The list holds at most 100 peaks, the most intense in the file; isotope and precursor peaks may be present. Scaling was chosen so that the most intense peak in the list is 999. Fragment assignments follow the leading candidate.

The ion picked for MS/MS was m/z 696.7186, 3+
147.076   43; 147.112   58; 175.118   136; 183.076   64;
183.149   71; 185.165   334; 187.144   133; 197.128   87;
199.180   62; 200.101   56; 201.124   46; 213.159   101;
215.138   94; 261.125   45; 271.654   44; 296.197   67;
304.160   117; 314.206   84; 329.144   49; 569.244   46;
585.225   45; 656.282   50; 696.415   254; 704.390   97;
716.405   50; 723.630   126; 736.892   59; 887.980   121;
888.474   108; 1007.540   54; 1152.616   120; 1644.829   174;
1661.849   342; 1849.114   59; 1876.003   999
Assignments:
175.118 → y1
185.165 → a2
187.144 → int IT-CO
197.128 → int IT-H2O
213.159 → b2
215.138 → int IT
296.197 → b3-H2O
304.160 → y2
314.206 → b3
716.405 → y6
887.980 → y14++
888.474 → y14++ 13C
1152.616 → y10
1644.829 → y13-NH3
1661.849 → y13
1876.003 → y15
Call: VITLW(kyn)YRPPELLLGEER
Match probability: 0.35
Also possible: n/a
Observed mass: 2087.134 Da

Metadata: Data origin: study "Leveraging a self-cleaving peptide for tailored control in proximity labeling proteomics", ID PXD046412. The sample under study is from Homo sapiens. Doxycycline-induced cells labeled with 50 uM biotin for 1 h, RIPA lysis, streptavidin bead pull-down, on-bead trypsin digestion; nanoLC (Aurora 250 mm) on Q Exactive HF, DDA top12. Recorded for this sample: material: cells; extract: streptavidin pull-down of biotinylated proteins. For digestion, trypsin was used. Instrument used: Q Exactive HF. Peaks come from MaxQuant's processed lists, in which most multiply charged fragments are given as 1+.